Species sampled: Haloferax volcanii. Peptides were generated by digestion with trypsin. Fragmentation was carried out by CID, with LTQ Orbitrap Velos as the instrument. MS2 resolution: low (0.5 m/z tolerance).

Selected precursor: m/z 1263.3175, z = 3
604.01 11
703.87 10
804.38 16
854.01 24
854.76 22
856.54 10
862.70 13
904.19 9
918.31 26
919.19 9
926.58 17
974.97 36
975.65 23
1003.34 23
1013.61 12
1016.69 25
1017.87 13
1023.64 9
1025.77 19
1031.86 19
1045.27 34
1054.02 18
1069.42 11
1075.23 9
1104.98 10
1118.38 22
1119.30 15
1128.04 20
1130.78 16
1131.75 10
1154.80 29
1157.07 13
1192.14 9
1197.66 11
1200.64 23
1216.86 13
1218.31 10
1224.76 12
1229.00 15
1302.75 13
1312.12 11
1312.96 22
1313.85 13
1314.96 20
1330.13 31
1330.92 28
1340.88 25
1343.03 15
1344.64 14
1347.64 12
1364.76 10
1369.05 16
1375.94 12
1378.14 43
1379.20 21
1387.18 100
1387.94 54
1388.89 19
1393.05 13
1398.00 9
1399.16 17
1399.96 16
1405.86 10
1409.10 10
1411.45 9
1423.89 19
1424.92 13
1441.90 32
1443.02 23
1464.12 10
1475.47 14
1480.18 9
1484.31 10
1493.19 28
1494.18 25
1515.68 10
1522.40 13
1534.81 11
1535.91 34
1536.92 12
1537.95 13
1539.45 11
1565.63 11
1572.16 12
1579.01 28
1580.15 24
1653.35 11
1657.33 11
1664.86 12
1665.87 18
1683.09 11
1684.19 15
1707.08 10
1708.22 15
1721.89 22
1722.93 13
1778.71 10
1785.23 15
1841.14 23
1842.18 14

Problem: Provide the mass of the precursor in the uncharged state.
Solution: Evaluating 3 × (m/z − 1.00728) gives 3786.931 Da.

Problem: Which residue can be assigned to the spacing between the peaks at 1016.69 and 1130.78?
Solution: Spacing 114.09 -> asparagine (N), residue mass 114.04.

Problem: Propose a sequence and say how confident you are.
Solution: LGNSEVRGIVESVTHQQLGTFFEENPDTATAIISK
Estimated confidence: fairly confident

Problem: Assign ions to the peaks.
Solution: y10 1016.69 | y11 +N 1130.78 | y14 +FEE 1535.91 | y15 +F 1683.09 | b9 926.58 | b10 +V 1025.77 | b11 +E 1154.80 | b13 +SV 1340.88 | b14 +T 1441.90 | b16 +HQ 1707.08 | b17^2 +Q 918.31 | b18^2 +L 974.97 | b19^2 +G 1003.34 | b24^2 1330.13 | b14-H2O 1423.89 | b21-H2O^2 1118.38 | y22^2 or b12-NH3 1224.76 | b15 or b29^2 1579.01 | b31^2 or y15-H2O 1664.86 | y10 M+1 1017.87 | y11 M+1 1131.75 | b14 M+1 1443.02 | y14 M+1 1536.92